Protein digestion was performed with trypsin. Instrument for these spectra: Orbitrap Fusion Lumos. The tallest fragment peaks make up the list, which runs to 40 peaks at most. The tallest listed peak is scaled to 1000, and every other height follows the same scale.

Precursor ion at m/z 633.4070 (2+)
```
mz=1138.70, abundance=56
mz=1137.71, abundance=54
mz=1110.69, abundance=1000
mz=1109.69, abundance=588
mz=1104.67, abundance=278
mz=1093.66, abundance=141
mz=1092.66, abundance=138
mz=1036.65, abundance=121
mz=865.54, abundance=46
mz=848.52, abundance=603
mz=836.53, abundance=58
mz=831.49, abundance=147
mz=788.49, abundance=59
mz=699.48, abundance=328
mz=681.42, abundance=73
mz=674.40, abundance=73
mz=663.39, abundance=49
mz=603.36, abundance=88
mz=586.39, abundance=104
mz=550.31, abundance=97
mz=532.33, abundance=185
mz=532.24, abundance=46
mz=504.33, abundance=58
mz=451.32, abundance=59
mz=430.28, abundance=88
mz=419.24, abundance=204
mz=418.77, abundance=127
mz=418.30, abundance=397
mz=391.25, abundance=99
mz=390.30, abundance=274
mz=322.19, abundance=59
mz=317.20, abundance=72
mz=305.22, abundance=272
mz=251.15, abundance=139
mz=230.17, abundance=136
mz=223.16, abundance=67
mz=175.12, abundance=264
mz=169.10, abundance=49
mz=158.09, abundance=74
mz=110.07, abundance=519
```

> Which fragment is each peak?
175.12 is y1, 317.20 is y3, 430.28 is y4, 848.52 is y8, 418.30 is b1, 586.39 is b3, 699.48 is b4, 836.53 is b5, 418.77 is b5++, 158.09 is y1-NH3, 550.31 is y5-NH3, 831.49 is y8-NH3, 390.30 is a1, 169.10 is internal PA, 223.16 is internal LH-CO, 251.15 is internal LH, 419.24 is internal PALH, 532.33 is internal PALHI, 110.07 is imm H, 305.22 is tag ion

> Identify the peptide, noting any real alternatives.
(+304.21)-LPALHIAAR (prob. 0.99)

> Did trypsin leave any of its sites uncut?
Zero.

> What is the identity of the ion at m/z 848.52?
m/z 848.52 = y8; the last 8 residues (PALHIAAR), charge 1+.

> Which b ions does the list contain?
b1, b3, b4 and b5.